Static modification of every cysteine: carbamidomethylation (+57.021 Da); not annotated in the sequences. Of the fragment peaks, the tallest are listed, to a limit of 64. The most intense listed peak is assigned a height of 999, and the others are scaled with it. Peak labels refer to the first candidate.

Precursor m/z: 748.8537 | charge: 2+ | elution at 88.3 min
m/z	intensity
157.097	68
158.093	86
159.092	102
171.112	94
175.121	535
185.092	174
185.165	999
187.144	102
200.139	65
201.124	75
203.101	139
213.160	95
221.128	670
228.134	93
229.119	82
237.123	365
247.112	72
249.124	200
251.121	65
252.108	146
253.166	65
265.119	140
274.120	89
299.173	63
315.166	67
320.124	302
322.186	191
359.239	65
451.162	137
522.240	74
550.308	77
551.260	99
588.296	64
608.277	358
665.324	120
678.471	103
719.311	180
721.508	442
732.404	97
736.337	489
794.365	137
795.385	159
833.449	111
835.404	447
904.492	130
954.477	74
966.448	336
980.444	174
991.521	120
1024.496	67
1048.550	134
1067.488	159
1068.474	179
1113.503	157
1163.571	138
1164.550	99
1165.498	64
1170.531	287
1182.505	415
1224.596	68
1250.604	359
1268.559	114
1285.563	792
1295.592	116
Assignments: y1 +R at 175.121, y2 +F at 322.186, y4 +VE at 550.308, y5 +D at 665.324, y6 +E at 794.365, y7 +W at 980.444, y8 +S at 1067.488, b2 +TT at 203.101, y1-NH3 at 158.093, b2-H2O at 185.092, W immonium at 159.092
Interpretation: TTINSWEDVEFR
Confidence in the match: high, 99%
Mods: none; Formula: C66H97N17O23; Precursor mass error: -1.0 ppm; Cleavages seen: 8 of 11; Protein match: Isochorismatase hydrolase (ycaC, Q1LFE3)

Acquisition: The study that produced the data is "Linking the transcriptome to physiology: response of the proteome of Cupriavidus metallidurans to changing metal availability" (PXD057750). The sample under study is from Cupriavidus metallidurans CH34. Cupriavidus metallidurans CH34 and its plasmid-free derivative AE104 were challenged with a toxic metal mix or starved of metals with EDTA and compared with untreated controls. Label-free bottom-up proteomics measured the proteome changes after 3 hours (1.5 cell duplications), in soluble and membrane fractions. Digestion was done with trypsin. Mass spectrometer: Orbitrap Exploris 480. Fragmentation method: HCD.